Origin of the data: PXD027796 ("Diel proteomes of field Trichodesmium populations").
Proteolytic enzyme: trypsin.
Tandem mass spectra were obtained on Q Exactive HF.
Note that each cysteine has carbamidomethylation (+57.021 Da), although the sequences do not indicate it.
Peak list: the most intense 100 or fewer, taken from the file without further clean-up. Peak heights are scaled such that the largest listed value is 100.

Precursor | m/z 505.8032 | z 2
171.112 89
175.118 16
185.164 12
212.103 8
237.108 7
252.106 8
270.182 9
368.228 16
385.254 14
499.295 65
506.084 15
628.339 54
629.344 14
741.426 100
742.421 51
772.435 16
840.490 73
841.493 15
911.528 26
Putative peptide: VAVLENPLR (confident)
Molecular formula: C45H79N13O13 | Mass error: -0.2 ppm | Matched intensity: 82% | Bonds covered: 7 of 8 | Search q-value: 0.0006 | Order taken from the database: P7-L8
Identified fragments: 175.118 is y1 +R, 385.254 is y3 +PL, 499.295 is y4 +N, 628.339 is y5 +E, 741.426 is y6 +L, 840.490 is y7 +V, 911.528 is y8 +A, 171.112 is b2 +VA, 270.182 is b3 +V, 368.228 is y3-NH3, 212.103 is internal-NP, 629.344 is y5 iso1, 841.493 is y7 iso1